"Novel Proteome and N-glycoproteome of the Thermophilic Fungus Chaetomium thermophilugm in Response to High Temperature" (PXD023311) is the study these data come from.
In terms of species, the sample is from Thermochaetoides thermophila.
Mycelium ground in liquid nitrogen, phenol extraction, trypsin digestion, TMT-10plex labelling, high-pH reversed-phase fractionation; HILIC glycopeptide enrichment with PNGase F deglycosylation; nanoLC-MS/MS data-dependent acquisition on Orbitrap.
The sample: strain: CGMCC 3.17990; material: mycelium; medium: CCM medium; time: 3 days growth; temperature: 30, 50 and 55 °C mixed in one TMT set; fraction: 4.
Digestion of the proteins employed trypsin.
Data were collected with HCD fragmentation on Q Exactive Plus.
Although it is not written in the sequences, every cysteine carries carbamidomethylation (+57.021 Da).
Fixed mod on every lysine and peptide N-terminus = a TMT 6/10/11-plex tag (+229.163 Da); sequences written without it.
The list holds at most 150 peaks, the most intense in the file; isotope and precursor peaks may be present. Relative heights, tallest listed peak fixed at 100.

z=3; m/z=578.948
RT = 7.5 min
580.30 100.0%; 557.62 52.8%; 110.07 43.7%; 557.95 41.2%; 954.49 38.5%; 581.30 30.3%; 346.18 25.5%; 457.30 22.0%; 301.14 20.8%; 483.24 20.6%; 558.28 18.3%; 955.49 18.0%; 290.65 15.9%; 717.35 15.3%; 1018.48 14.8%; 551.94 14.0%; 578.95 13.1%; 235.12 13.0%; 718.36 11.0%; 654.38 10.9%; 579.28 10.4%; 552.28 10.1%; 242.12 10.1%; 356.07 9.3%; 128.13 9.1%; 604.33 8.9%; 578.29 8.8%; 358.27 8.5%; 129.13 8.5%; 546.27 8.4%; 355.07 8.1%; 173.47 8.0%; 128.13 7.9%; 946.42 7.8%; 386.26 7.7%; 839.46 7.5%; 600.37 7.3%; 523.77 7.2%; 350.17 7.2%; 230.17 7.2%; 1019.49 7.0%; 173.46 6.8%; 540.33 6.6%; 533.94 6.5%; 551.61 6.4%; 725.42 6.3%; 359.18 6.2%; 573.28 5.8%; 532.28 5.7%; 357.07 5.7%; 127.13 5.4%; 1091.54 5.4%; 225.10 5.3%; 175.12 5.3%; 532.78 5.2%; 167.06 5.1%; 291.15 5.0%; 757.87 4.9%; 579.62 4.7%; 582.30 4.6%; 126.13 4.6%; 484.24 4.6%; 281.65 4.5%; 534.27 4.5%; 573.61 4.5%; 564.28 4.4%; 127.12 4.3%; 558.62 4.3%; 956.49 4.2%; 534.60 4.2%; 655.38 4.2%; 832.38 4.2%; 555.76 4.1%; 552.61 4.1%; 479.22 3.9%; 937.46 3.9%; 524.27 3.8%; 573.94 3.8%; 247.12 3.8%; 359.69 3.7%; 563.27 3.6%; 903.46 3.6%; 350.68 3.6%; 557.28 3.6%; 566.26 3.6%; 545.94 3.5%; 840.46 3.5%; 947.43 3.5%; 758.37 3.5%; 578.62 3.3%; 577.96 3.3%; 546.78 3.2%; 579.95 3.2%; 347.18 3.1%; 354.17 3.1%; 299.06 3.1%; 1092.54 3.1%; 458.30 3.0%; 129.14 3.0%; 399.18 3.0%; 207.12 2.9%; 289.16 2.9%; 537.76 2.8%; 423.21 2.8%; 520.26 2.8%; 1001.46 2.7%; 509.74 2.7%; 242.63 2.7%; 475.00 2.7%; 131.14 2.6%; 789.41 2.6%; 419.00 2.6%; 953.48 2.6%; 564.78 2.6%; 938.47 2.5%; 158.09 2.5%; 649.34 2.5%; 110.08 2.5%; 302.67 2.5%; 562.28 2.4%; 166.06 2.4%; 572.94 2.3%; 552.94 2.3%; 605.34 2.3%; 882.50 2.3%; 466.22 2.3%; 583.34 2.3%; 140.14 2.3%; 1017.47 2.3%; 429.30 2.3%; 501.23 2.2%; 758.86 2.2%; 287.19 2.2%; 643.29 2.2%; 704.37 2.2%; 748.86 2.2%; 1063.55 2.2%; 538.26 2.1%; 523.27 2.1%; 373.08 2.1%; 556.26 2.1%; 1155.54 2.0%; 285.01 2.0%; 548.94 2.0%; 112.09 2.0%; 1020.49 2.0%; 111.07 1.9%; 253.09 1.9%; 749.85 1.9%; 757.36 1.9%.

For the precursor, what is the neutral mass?
1733.822 Da, which is the difference m/z − 1.00728 multiplied by 3.

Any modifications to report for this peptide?
Yes. To be listed: oxidation on M4.

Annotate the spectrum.
- 175.12: y1 +R
- 289.16: y3 +GG
- 346.18: y4 +G
- 483.24: y5 +H
- 242.12: y5^2
- 290.65: y6^2 +P
- 717.35: y7 +H
- 359.18: y7^2
- 832.38: y8 +D
- 946.42: y9 +N
- 1017.47: y10 +A
- 566.26: y11^2 +N
- 287.19: b1 +G
- 386.26: b2 +V
- 457.30: b3 +A
- 604.33: b4 +M[+15.9949]
- 789.41: b6 +NA
- 903.46: b7 +N
- 1018.48: b8 +D
- 1155.54: b9 +H
- 158.09: y1-NH3
- 466.22: y5-NH3
- 563.27: y6-NH3
- 540.33: b4-CH4SO
- 654.38: b5-CH4SO
- 725.42: b6-CH4SO
- 839.46: b7-CH4SO
- 954.49: b8-CH4SO
- 1001.46: b8-NH3
- 1091.54: b9-CH4SO
- 358.27: a2
- 429.30: a3
- 557.62: prec-CH4SO^3
- 572.94: prec-H2O^3
- 573.28: prec-NH3^3
- 578.95: prec^3
- 110.07: Imm-H
- 112.09: Imm-R-NH3
- 230.17: tag ion
- 126.13: tag reporter
- 127.12: tag reporter
- 127.13: tag reporter
- 128.13: tag reporter
- 128.13: tag reporter
- 129.13: tag reporter
- 129.14: tag reporter
- 131.14: tag reporter
- 111.07: Imm-H M+1
- 242.63: y5^2 M+1
- 291.15: y6^2 M+1
- 347.18: y4 M+1
- 458.30: b3 M+1
- 484.24: y5 M+1
- 557.95: prec-CH4SO^3 M+1
- 558.28: prec-CH4SO^3 M+2
- 558.62: prec-CH4SO^3 M+3
- 573.61: prec-NH3^3 M+1
- 573.94: prec-NH3^3 M+2
- 605.34: b4 M+1
- 655.38: b5-CH4SO M+1
- 718.36: y7 M+1
- 840.46: b7-CH4SO M+1
- 947.43: y9 M+1
- 955.49: b8-CH4SO M+1
- 956.49: b8-CH4SO M+2
- 1019.49: b8 M+1
- 1020.49: b8 M+2
- 1092.54: b9-CH4SO M+1

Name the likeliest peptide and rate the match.
GVAM[+15.9949]NANDHPHGGGR
Confidence in the match: high, 99%
Other possibilities: nothing close

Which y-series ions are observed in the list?
y1, y3, y4, y5, y6, y7, y8, y9, y10 and y11.